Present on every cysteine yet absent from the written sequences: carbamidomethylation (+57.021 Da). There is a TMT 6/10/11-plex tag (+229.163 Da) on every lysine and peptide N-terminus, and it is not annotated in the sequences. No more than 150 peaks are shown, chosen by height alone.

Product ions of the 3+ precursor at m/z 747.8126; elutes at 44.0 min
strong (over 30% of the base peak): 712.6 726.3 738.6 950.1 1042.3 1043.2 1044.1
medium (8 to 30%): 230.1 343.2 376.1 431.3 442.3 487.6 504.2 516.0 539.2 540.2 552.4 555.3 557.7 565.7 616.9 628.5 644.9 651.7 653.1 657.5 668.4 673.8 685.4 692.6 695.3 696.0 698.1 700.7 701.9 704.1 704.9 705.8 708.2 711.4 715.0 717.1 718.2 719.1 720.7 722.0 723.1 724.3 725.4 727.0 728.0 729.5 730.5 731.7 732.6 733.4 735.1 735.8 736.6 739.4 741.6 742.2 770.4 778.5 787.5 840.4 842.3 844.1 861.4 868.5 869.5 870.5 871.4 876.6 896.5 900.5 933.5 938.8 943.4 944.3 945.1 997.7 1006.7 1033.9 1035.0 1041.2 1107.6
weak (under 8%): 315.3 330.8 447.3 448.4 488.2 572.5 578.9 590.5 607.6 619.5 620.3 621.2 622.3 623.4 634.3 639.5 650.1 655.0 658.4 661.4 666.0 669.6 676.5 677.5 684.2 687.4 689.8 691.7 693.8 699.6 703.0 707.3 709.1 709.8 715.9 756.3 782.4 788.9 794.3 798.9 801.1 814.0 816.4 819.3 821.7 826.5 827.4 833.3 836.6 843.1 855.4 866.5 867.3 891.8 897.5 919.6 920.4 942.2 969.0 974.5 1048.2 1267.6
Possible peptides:
1) IVILNNLEELKQK 0.99
Modified residues: only the fixed ones | Formula: C94[13C]12H184N21[15N]3O27 | Intensity explained: 17% | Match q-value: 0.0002 | Source protein: Pleckstrin homology-like domain family B member 2 (PHLDB2, Q86SQ0) | Protein positions: 595-607 | Organism: Homo sapiens | Precursor neutral mass: 2240.416 Da
Peaks accounted for:
- 376.1: y1 +K
- 504.2: y2 +Q
- 616.9: y6(2+)
- 730.5: y8(2+) +NL
- 787.5: y9(2+) +N
- 844.1: y10(2+) +L
- 900.5: y11(2+) +I
- 950.1: y12(2+) +V
- 343.2: b1 +I
- 442.3: b2 +V
- 555.3: b3 +I
- 668.4: b4 +L
- 782.4: b5 +N
- 896.5: b6 +N
- 869.5: b11(2+)
- 933.5: b12(2+) +Q
- 315.3: a1
- 669.6: b4 isotope

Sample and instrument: Source organism: Homo sapiens. Experimental condition: material: cultured cells (cell lysate); medium: RPMI with 10% FBS. Proteins were subjected to digestion with trypsin. Mass spectrometer: Orbitrap Fusion Lumos. Fragmentation method: CID. Fragment masses are of low resolution, good to about 0.5 m/z.